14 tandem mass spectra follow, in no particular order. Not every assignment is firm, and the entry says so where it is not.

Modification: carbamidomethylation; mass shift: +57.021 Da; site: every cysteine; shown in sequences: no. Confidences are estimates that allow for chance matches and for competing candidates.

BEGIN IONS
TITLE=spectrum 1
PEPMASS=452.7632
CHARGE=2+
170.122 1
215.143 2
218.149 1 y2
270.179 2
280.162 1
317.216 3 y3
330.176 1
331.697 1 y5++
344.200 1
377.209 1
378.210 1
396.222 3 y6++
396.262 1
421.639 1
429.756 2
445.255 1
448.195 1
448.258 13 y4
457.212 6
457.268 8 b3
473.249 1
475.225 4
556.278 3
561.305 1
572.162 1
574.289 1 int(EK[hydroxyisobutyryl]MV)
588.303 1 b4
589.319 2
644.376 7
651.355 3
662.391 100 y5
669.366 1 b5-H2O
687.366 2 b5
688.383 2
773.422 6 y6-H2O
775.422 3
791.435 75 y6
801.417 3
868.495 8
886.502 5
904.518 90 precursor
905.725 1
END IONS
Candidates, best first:
#1 LEK[hydroxyisobutyryl]MVAK - 0.90
Molecular formula: C40H73N9O12S
Precursor mass error: +2.1 ppm
Intensity explained: 82%
Cleavages seen: 5 of 6
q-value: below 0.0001
Order not shown by the fragments: A6-K7

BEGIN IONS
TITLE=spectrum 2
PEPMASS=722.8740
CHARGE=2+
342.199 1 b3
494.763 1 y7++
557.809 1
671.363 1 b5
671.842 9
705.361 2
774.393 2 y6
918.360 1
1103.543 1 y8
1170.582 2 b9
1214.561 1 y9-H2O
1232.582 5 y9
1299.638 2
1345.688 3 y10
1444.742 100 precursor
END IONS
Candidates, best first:
#1 VIEDK[hydroxyisobutyryl]AQHYQK - 0.40
#2 anything else - 0.60

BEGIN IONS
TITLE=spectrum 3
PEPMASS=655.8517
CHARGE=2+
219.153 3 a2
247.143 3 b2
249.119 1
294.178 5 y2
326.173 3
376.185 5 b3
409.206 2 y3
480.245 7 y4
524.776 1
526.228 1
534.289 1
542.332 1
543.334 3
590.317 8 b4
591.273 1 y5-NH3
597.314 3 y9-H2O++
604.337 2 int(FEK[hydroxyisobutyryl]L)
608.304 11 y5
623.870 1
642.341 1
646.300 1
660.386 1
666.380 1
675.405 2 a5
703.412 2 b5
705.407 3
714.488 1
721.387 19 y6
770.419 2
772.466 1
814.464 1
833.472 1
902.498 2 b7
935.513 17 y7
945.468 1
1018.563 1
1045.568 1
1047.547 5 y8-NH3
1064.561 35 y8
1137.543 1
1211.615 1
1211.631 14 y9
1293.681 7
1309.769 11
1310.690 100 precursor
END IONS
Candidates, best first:
#1 VFEK[hydroxyisobutyryl]LQADFK - 0.90
Molecular formula: C62H95N13O18
Precursor mass error: -2.3 ppm
Intensity explained: 83%
Cleavages seen: 8 of 9
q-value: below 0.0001
Order not shown by the fragments: F9-K10

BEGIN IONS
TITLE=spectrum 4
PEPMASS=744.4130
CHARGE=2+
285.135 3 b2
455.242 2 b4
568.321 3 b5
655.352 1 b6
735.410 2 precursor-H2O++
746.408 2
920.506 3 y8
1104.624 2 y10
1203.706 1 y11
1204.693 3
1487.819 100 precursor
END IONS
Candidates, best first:
#1 HFVALSTNTAK[Lactyl]VK - 0.35
#2 anything else - 0.65

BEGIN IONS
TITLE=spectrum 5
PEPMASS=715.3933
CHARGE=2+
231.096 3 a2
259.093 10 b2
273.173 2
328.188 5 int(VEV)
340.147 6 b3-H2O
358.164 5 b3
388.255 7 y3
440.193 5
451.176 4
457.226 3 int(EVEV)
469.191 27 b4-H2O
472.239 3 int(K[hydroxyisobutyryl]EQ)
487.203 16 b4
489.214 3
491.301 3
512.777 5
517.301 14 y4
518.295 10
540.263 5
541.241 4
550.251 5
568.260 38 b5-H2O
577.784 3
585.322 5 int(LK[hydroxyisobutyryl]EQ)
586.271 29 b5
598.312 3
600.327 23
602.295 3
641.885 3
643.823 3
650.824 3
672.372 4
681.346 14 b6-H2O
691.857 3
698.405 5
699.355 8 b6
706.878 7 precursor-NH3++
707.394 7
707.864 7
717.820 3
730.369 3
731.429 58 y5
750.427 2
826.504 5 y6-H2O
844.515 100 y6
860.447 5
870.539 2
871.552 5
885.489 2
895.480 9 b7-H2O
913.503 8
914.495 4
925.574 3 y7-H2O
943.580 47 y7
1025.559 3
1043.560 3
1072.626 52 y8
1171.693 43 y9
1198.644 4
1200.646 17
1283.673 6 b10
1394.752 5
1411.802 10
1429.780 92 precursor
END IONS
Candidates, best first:
#1 EEVEVLK[hydroxyisobutyryl]EQIK - 0.90
Molecular formula: C63H108N14O23
Precursor mass error: +0.6 ppm
Intensity explained: 76%
Cleavages seen: 8 of 10
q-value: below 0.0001
Order not shown by the fragments: Q9-I10

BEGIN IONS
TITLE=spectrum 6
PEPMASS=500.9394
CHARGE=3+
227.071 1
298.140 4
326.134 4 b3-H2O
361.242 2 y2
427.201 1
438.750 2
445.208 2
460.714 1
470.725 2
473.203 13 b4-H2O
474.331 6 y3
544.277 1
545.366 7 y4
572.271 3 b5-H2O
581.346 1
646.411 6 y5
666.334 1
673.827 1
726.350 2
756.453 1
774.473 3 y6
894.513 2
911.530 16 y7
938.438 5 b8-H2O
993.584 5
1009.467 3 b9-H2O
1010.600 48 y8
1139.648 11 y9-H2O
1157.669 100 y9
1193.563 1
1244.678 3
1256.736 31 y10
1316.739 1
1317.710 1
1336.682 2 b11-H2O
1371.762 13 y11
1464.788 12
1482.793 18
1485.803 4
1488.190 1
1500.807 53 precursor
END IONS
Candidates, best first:
#1 EDVFVHQTAIK[hydroxyisobutyryl]K - 0.90
Molecular formula: C68H109N17O21
Precursor mass error: -1.3 ppm
Intensity explained: 82%
Cleavages seen: 10 of 11
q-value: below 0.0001
Order not shown by the fragments: K11-K12

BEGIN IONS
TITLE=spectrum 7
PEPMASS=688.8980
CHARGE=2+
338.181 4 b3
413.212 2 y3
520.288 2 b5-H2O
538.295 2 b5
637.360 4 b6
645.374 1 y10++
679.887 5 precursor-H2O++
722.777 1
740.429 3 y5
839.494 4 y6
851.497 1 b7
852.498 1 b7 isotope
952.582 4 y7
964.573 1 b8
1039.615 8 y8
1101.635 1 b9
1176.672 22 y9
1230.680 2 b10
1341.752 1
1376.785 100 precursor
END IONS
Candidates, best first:
#1 SLHSLVK[hydroxyisobutyryl]IHEK - 0.90
Molecular formula: C62H105N17O18
Precursor mass error: -0.7 ppm
Intensity explained: 99%
Cleavages seen: 10 of 10
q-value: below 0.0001
Order not shown by the fragments: none

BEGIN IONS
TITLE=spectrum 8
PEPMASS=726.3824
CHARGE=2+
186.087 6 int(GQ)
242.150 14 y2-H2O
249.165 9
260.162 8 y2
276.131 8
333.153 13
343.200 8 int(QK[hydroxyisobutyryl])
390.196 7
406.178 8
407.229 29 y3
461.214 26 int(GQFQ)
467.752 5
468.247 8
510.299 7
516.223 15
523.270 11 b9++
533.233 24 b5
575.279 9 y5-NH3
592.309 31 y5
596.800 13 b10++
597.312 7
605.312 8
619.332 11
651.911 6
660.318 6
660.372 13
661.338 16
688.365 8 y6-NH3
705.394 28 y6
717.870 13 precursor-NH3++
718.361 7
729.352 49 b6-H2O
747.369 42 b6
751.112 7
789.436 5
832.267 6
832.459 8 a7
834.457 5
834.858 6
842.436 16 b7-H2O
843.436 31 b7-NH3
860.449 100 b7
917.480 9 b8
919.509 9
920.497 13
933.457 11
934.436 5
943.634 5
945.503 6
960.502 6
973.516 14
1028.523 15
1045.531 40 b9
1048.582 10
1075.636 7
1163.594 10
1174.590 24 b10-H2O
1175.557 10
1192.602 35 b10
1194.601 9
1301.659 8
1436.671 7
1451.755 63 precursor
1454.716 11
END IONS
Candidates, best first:
#1 EAFGQK[hydroxyisobutyryl]IGQFQL - 0.90
Molecular formula: C67H102N16O20
Precursor mass error: +3.2 ppm
Intensity explained: 66%
Cleavages seen: 6 of 11
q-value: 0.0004
Specificity: one end was not made by the enzyme
Order not shown by the fragments: E1-Q5, Q11-L12

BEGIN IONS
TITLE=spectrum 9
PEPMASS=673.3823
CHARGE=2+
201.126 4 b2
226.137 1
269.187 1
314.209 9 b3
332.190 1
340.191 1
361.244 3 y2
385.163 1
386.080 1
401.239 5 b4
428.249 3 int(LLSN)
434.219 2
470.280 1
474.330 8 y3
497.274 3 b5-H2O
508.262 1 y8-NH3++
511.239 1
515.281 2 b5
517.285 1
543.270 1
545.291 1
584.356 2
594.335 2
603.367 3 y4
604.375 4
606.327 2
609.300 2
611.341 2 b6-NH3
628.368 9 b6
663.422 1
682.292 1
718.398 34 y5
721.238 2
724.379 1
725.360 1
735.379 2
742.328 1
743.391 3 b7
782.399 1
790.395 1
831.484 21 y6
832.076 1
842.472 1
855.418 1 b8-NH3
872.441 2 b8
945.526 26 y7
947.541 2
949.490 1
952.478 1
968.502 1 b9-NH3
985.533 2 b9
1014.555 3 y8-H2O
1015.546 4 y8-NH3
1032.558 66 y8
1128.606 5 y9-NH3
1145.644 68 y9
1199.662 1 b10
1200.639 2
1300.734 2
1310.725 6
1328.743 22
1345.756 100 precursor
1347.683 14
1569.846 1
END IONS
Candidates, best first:
#1 SLLSNLDEIK[hydroxyisobutyryl]K - 0.90
Molecular formula: C59H104N14O21
Precursor mass error: +0.0 ppm
Intensity explained: 81%
Cleavages seen: 9 of 10
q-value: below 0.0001
Order not shown by the fragments: S1-L2

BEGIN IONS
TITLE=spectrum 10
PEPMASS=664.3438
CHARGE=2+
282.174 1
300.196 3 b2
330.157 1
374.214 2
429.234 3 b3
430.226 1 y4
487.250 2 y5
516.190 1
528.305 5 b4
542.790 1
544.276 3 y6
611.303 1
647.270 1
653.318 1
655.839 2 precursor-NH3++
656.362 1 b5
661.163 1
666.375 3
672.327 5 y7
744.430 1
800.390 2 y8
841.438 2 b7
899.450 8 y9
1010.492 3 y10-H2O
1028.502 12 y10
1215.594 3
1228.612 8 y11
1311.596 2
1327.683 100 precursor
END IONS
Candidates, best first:
#1 VK[Lactyl]EVQQGGPADK - 0.90
Molecular formula: C56H94N16O21
Precursor mass error: -3.7 ppm
Intensity explained: 89%
Cleavages seen: 8 of 11
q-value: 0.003
Specificity: one end was not made by the enzyme
Order not shown by the fragments: P9-K12

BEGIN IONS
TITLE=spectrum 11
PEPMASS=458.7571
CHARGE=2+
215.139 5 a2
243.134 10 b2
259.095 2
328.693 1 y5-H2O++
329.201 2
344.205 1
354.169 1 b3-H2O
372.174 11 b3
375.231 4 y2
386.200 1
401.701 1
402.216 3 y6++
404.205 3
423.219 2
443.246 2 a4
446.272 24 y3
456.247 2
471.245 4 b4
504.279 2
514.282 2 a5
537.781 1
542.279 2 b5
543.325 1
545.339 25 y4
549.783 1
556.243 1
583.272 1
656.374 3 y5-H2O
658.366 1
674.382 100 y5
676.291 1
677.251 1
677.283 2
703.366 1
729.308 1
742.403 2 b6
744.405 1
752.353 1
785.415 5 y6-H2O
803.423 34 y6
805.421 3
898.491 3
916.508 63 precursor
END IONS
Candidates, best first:
#1 LEEVAK[Lactyl]R - 0.75
#2 anything else - 0.25

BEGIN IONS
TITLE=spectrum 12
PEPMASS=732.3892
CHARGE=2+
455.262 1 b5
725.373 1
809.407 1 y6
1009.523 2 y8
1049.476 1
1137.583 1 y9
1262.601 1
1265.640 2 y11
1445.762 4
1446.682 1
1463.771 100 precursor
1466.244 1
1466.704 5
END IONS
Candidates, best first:
#1 VVGAQSLK[hydroxyisobutyryl]DM[Oxidation]VSK - 0.35
#2 anything else - 0.65

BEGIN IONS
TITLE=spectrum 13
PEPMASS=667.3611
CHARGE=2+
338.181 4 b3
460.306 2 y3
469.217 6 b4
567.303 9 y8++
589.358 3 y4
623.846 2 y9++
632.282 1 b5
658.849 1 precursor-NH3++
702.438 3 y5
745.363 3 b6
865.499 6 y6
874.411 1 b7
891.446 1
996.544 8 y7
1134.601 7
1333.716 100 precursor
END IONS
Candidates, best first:
#1 SLHMYLEK[Lactyl]LK - 0.85
#2 anything else - 0.15
Molecular formula: C61H100N14O17S
Precursor mass error: -2.6 ppm
Intensity explained: 95%
Cleavages seen: 7 of 9
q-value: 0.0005
Order not shown by the fragments: K8-K10

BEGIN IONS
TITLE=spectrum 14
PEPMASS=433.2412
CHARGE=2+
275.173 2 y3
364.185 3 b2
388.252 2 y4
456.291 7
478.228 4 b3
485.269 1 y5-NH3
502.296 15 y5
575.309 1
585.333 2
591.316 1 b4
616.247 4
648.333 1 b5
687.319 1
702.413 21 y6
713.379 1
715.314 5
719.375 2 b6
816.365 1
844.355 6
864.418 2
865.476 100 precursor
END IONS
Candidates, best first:
#1 YK[Lactyl]NIGAK - 0.75
#2 anything else - 0.25

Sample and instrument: The origin of the sample is Mus musculus. enzyme=trypsin. Run on timsTOF Pro. Peaks come from MaxQuant's processed lists, in which most multiply charged fragments are given as 1+.